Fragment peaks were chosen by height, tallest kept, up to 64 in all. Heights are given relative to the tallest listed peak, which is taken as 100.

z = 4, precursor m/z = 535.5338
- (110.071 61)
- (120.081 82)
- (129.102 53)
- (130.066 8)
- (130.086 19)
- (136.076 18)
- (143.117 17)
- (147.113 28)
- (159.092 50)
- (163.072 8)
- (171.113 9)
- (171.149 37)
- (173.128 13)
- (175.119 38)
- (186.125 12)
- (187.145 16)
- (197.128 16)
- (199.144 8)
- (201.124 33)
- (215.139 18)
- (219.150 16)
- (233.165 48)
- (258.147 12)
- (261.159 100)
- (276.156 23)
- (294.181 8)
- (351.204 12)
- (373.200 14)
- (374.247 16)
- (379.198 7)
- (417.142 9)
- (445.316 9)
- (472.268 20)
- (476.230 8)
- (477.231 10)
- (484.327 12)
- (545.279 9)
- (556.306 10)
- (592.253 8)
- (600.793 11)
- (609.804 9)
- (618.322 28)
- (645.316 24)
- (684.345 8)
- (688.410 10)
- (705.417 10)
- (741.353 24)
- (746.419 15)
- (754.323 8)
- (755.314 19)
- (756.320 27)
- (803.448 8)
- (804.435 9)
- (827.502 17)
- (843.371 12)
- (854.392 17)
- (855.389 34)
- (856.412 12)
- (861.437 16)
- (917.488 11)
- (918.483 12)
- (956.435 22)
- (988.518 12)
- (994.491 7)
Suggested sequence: FVHTSVHGVGHEFVQLAFK
Confidence in the match: 0.60
Also possible: none
Annotated peaks: 147.113: y1, 294.181: y2, 705.417: y6, 129.102: y1-H2O, 130.086: y1-NH3, 688.410: y6-NH3, 219.150: a2, 110.071: imm H, 120.081: imm F
Probably co-isolated: ARPFPDGLAEDIDKGEVSAR, 4+, precursor 536.52. Ions: 175.119: y1, 472.268: b4, 618.322: y6, 684.345: b6, 746.419: y7, 861.437: y8

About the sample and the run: The analysed material came from Mus musculus. Proteins were cut into peptides with trypsin. Acquired on Orbitrap Exploris 480 with HCD.